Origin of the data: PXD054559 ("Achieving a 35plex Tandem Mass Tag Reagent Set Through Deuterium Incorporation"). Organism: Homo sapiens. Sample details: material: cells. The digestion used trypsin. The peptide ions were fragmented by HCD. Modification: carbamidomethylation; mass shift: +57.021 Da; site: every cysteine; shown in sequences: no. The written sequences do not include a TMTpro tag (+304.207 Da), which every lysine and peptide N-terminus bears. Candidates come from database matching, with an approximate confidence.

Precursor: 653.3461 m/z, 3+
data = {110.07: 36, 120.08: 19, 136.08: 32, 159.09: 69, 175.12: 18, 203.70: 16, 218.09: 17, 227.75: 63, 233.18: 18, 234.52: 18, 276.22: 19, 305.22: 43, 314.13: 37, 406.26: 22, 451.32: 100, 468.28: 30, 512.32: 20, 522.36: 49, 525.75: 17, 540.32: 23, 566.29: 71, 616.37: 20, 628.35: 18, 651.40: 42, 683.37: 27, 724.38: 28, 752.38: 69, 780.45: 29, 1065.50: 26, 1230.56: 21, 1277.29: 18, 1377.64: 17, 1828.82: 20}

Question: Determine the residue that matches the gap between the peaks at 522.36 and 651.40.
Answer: The peaks are 129.04 apart, matching glutamate (E) with residue mass 129.04.

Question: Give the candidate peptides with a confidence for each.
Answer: {"TCWPTDLEEAK": "99%"}

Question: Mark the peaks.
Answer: imm. W at 159.09, intact tag at 305.22, internal-PTD at 314.13, b1 at 406.26, y1 at 451.32, y2 at 522.36, b2 at 566.29, y3 at 651.40, a3 at 724.38, b3 at 752.38, y4 at 780.45, b6 at 1065.50